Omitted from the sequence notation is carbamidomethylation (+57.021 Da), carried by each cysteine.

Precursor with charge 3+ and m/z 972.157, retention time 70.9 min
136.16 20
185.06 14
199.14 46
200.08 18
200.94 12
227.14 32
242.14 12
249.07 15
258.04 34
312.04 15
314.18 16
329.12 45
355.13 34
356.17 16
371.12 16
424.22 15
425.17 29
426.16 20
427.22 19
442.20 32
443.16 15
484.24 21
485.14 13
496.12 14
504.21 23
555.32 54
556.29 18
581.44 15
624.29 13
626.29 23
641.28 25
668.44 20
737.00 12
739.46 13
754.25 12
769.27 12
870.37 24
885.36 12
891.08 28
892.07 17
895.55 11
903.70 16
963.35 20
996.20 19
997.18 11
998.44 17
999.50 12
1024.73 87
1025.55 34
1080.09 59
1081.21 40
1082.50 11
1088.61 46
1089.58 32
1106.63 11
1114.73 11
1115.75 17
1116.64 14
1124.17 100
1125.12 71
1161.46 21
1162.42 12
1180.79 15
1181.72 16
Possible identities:
1) LIQEALAQGNASLAEMIYQTQHSFDK[Label:13C(6)15N(2)]: 0.99
Chemical formula: C121[13C]6H200N32[15N]2O42S
Precursor neutral mass: 2913.449 Da
Order not fixed by the main ion series: N10-A11, S12-I17, S23-K26
Interpreted peaks:
ion	m/z
y20++	1124.17
y18++	1024.73
b5	555.32
a2	199.14
y19++	1088.61
b3	355.13
b2	227.14
y5	641.28
y7	870.37
y4	504.21
y9	1161.46
b4	484.24
b6	668.44
y17++	996.20
b5 iso1	556.29
y8	998.44
y15++	903.70
y9++	581.44
y21++	1180.79
b7	739.46
y5-NH3	624.29
y8 iso1	999.50
y9 iso1	1162.42
y6	769.27

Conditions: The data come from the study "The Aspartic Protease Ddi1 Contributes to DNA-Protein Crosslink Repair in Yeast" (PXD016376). The sample comes from Saccharomyces cerevisiae. Recorded for this sample: material: chromatin fraction. Proteins were digested with trypsin. Fragmentation: HCD; instrument: Orbitrap Fusion. The fragment scans are low resolution (about ±0.5 m/z).